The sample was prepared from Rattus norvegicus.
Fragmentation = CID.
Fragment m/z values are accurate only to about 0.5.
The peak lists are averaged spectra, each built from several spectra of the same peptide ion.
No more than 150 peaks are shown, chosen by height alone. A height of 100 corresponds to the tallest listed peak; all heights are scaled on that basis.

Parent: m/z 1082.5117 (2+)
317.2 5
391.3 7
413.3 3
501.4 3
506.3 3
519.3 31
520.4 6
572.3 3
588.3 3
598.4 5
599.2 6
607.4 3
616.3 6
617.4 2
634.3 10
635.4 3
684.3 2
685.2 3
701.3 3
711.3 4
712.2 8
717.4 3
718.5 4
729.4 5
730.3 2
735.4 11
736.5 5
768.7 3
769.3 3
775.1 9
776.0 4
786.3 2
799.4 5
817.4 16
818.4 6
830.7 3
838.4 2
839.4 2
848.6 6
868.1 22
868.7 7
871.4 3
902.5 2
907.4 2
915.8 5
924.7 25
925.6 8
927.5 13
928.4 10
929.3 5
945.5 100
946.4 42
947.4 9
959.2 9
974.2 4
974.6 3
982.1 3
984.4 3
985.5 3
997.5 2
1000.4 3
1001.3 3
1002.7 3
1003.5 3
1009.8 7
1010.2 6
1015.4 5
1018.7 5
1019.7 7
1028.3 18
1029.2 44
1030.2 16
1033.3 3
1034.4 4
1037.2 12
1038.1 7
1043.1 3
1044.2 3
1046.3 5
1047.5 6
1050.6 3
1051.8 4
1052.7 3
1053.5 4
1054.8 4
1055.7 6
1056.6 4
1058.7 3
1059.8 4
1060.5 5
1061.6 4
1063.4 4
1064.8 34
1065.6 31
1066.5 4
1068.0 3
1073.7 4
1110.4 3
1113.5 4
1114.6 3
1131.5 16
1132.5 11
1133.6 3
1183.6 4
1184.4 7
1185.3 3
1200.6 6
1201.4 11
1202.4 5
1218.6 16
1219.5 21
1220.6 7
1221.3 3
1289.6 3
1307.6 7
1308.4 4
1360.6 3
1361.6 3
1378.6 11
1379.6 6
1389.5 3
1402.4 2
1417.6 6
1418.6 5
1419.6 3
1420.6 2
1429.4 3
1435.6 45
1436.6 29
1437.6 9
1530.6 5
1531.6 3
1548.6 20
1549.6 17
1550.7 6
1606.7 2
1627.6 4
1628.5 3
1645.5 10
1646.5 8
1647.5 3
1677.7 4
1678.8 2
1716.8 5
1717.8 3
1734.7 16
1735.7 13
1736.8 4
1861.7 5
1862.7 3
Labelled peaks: 519.3 (y4), 634.3 (y5 +D), 735.4 (y6 +T), 945.5 (y8 +PL), 1131.5 (y9 +W), 1218.6 (y10 +S), 1378.6 (y11 +C(+57.02)), 1435.6 (y12 +G), 1548.6 (y13 +I), 775.1 (y13++), 1677.7 (y14 +E), 1734.7 (y15 +G), 868.1 (y15++), 924.7 (y16++ +I), 317.2 (b3 +C(+57.02)GV), 729.4 (b7), 786.3 (b8 +G), 1219.5 (b11 +C(+57.02)SW), 1861.7 (b17), 927.5 (y8-H2O), 1113.5 (y9-H2O), 1200.6 (y10-H2O), 1360.6 (y11-H2O), 1361.6 (y11-NH3), 1417.6 (y12-H2O), 1716.8 (y15-H2O), 711.3 (b7-H2O), 1015.4 (b10-H2O), 1201.4 (b11-H2O), 588.3 (a6), 701.3 (a7), 520.4 (y4 isotope), 635.4 (y5 isotope), 730.3 (b7 isotope), 736.5 (y6 isotope), 1132.5 (y9 isotope), 1202.4 (b11-H2O isotope), 1220.6 (b11 isotope), 1379.6 (y11 isotope), 1436.6 (y12 isotope), 1549.6 (y13 isotope), 1678.8 (y14 isotope), 1735.7 (y15 isotope), 1862.7 (b17 isotope)
Rank 1: C(+57.02)GVIGEIGC(+57.02)SWPLTDSERK [confident, 99%]
Bond coverage: 13 of 18 | Protein's organism: Rattus norvegicus | Residues the ladder does not order: C1-V3, P12-L13, S16-E17, R18-K19